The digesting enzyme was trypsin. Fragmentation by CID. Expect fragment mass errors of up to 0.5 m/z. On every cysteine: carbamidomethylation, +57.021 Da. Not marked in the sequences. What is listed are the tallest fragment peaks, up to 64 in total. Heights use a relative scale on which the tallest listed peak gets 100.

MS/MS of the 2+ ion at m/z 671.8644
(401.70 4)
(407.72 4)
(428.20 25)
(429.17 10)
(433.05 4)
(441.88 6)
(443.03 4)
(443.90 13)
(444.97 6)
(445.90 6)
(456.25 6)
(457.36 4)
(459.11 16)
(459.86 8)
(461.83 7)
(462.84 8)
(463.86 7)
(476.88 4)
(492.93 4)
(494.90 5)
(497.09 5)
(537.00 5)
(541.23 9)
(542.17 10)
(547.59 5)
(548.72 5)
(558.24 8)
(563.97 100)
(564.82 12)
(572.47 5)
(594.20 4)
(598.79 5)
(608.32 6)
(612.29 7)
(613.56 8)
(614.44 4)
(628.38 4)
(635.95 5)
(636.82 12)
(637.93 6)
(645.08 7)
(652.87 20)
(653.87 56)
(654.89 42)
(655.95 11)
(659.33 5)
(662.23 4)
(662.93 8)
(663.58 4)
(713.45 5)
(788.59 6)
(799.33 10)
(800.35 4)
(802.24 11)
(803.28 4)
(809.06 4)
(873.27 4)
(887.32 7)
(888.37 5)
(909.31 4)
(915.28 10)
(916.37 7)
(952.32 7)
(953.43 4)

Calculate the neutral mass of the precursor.
1341.714 Da, which is the difference m/z − 1.00728 multiplied by 2.

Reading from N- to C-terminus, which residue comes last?
K, that is, lysine.

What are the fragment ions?
m/z 428.20: y4
m/z 541.23: y5 +L
m/z 612.29: y6 +A
m/z 563.97: y12^2
m/z 802.24: b9
m/z 915.28: b10 +L
m/z 662.93: prec-H2O^2
m/z 803.28: b9+i
m/z 916.37: b10+i

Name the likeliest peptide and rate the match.
SEPAASSTALPAIK (prob. 99%)

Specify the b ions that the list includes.
b9 and b10.

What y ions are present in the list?
y4, y5, y6 and y12.

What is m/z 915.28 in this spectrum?
m/z 915.28 is due to b10, that is, the first 10 residues (SEPAASSTAL), charge 1+.

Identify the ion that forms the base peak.
Peak at m/z 563.97, assigned y12^2: the last 12 residues (PAASSTALPAIK), charge 2+.